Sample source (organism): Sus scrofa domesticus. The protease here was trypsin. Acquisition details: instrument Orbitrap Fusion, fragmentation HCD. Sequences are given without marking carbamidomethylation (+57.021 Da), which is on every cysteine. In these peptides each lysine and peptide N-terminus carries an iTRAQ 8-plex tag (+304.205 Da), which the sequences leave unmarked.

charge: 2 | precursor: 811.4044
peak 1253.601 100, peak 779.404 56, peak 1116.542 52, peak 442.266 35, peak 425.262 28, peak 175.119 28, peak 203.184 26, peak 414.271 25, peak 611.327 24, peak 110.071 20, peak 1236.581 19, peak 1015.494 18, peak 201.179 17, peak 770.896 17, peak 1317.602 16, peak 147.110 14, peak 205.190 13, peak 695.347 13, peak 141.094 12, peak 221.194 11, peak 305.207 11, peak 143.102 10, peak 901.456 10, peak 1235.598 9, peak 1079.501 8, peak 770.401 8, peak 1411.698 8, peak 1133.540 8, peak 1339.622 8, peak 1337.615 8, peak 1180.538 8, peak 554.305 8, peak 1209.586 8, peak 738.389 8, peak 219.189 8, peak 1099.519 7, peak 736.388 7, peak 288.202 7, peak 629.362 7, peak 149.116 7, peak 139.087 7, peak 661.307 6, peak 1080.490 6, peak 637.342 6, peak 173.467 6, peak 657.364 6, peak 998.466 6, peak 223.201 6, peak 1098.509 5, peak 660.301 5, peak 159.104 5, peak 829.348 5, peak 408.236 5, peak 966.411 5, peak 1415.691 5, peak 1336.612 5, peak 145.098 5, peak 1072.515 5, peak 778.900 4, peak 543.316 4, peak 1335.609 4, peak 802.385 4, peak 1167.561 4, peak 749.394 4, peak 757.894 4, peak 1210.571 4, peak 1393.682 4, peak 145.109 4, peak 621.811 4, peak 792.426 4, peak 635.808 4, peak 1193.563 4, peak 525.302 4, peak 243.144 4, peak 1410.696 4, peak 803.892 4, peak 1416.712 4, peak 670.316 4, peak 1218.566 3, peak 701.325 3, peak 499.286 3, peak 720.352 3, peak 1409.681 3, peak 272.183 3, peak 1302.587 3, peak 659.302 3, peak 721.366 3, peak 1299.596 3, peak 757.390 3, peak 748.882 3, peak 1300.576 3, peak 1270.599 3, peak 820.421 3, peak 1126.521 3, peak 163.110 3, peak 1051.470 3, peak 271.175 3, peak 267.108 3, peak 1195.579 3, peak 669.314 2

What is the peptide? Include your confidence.
HTNYTM(+15.99)EHIR
Estimated probability: 99%
Competing matches: none

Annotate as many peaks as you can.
{"175.119": "y1", "288.202": "y2", "425.262": "y3", "554.305": "y4", "802.385": "y6", "1079.501": "y8", "1180.538": "y9", "442.266": "b1", "543.316": "b2", "657.364": "b3", "820.421": "b4", "271.175": "y2-NH3", "408.236": "y3-NH3", "637.342": "y5-CH4SO", "738.389": "y6-CH4SO", "901.456": "y7-CH4SO", "1015.494": "y8-CH4SO", "1116.542": "y9-CH4SO", "525.302": "b2-H2O", "1051.470": "b6-NH3", "1317.602": "b8-NH3", "659.302": "b8-NH3++", "414.271": "a1", "629.362": "a3", "792.426": "a4", "779.404": "p-CH4SO++", "110.071": "imm. H"}

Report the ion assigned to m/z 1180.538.
m/z 1180.538, ion y9, the last 9 residues (TNYTMEHIR), charge 1+.